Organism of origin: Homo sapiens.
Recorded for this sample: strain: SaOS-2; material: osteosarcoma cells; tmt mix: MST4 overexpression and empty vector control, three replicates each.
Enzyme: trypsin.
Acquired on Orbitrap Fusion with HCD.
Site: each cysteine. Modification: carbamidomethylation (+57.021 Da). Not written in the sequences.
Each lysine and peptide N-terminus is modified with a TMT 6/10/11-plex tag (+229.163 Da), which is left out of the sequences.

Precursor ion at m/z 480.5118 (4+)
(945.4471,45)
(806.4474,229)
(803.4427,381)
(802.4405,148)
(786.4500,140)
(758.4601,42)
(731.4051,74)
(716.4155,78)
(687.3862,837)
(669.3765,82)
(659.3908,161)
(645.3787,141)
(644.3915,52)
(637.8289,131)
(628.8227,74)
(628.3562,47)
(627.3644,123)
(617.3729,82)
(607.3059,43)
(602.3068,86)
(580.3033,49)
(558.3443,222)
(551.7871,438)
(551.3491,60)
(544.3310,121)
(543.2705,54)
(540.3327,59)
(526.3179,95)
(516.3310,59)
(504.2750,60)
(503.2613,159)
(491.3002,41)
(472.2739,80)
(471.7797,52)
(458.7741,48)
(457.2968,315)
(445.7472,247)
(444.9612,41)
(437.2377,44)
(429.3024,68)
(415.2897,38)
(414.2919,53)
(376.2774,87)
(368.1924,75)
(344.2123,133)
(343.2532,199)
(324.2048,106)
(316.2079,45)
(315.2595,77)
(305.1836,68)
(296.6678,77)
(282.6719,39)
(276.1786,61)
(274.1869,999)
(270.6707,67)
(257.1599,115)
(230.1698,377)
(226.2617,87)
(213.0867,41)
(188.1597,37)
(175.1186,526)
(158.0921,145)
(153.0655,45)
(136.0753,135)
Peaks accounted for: y1 +K = 376.2774 | y2 +D = 491.3002 | y3++ +R = 324.2048 | y5++ +QD = 445.7472 | y6++ +D = 503.2613 | y7++ +P = 551.7871 | y7+++ = 368.1924 | y8++ +T = 602.3068 | y9++ +A = 637.8289 | b1 +I = 343.2532 | b2 +N = 457.2968 | b3 +S = 544.3310 | b4 +T = 645.3787 | b5 +A = 716.4155 | y5-NH3++ = 437.2377 | y7-NH3++ = 543.2705 | y9-H2O++ = 628.8227 | b3-H2O = 526.3179 | b4-H2O = 627.3644 | b4-NH3 = 628.3562 | a1 = 315.2595 | a2 = 429.3024 | a3 = 516.3310 | whole tag = 230.1698
Best hit: INSTATPDQDRDK
Assignment confidence: 0.99
PTMs: only the fixed ones
Calculated mass: 1918.0162 Da
Precursor mass error: +1.0 ppm
Explained intensity: 36%
Backbone bonds with an ion: 11 of 12
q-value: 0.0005
Source protein: STE20-like serine/threonine-protein kinase (SLK, Q9H2G2)
Protein positions: 1092-1104
Species: Homo sapiens
Neutral mass: 1918.018 Da
Order taken from the database: Q9-D10